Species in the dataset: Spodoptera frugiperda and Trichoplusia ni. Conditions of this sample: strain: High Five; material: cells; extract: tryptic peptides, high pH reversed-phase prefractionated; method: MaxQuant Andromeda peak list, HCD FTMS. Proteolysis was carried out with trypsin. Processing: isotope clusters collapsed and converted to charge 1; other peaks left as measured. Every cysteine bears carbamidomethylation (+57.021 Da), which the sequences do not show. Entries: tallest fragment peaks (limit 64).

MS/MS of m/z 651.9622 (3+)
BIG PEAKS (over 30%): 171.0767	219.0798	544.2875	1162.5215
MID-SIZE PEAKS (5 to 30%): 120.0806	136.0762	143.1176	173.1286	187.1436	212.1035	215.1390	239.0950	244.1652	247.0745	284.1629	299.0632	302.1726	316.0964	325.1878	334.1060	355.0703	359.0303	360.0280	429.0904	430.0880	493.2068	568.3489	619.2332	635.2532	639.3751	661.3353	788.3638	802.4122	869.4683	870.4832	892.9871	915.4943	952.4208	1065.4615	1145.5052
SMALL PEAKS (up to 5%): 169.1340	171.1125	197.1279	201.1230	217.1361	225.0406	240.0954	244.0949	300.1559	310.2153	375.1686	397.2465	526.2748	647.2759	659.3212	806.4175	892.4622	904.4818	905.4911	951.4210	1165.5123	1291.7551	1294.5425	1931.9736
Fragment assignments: 136.08 immonium Y | 219.08 a(2) | 247.07 b(2) | 284.16 internal SIT-H2O | 302.17 internal SIT | 316.10 b(3)-H2O | 334.11 b(3) | 375.17 internal PNY | 526.27 y(4)-H2O | 544.29 y(4) | 619.23 internal PNYED | 647.28 y(10)²⁺ | 659.32 y(5) | 661.34 b(6) | 788.36 y(6) | 951.42 y(7) | 1065.46 y(8) | 1145.51 y(9)-NH3 | 1162.52 y(9)
Likeliest peptide: DMSITLMPNYEDPYHK [confident]
Chemical formula: C86H128N20O28S2
Species: Trichoplusia ni
Order not fixed by the main ion series: D1-M2, I4-L6, P13-K16